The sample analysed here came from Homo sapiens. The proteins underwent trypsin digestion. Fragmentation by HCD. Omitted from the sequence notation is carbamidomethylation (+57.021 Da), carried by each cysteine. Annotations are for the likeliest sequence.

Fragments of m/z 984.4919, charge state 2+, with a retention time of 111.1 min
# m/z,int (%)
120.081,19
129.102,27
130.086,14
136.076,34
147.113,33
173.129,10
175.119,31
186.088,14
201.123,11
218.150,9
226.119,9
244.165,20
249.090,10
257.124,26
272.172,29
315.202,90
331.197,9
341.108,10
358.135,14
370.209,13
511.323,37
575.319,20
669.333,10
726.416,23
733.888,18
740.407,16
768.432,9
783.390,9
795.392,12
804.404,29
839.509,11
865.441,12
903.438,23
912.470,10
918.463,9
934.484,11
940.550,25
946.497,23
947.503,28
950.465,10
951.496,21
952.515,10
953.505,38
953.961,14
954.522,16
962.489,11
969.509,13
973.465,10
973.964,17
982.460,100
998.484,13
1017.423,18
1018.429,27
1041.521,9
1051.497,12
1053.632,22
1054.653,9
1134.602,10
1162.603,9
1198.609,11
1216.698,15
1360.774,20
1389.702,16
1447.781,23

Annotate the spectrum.
147.113  y1 +K
218.150  y2 +A
315.202  y3 +P
511.323  y5 +PV
726.416  y7 +SQ
839.509  y8 +L
940.550  y9 +T
1053.632  y10 +L
1216.698  y11 +Y
1447.781  y14 +SGS
186.088  b2 +AN
358.135  b4 +GD
129.102  y1-H2O
130.086  y1-NH3
201.123  y2-NH3
341.108  b4-NH3
136.076  imm Y

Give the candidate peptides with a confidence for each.
ANGDYSGSYLTLSQPVPAK (0.99)

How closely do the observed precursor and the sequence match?
Theoretical m/z = 984.4891, thus error = +2.9 ppm.

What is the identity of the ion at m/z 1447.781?
m/z 1447.781 is due to y14, that is, the last 14 residues (SGSYLTLSQPVPAK), charge 1+.

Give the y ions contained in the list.
y1, y2, y3, y5, y7, y8, y9, y10, y11 and y14.